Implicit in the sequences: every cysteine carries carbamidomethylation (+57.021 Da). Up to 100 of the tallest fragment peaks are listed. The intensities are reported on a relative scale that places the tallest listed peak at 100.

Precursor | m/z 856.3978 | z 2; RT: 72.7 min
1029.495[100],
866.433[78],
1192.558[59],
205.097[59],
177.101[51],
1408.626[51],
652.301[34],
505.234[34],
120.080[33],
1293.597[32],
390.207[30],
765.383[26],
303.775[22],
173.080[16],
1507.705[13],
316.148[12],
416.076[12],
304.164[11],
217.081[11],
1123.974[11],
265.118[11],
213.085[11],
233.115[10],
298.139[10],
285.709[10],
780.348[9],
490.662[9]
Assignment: GFVDTYYTLFDTNR
Certainty: 0.99
Other possibilities: nothing close
Modifications: none; Calculated mass: 1710.7890 Da; Precursor error: -4.6 ppm; Share of listed intensity explained: 86%; Backbone bonds with an ion: 10 of 13; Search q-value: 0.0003
Ion assignments:
- immonium F, 120.080
- a2+, 177.101
- b2+, 205.097
- int DT, 217.081
- int TY, 265.118
- int VDT-H2O, 298.139
- b3+, 304.164
- int VDT, 316.148
- y3+, 390.207
- y4+, 505.234
- y5+, 652.301
- y6+, 765.383
- y7+, 866.433
- y8+, 1029.495
- y9+, 1192.558
- y10+, 1293.597
- y11+, 1408.626
- y12+, 1507.705

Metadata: The sample originates from Actinia fragacea. Recorded for this sample: extract: SDT buffer protein extract, trypsin digest. Digestion of the proteins employed trypsin. Spectra from Q Exactive HF, fragmentation method HCD.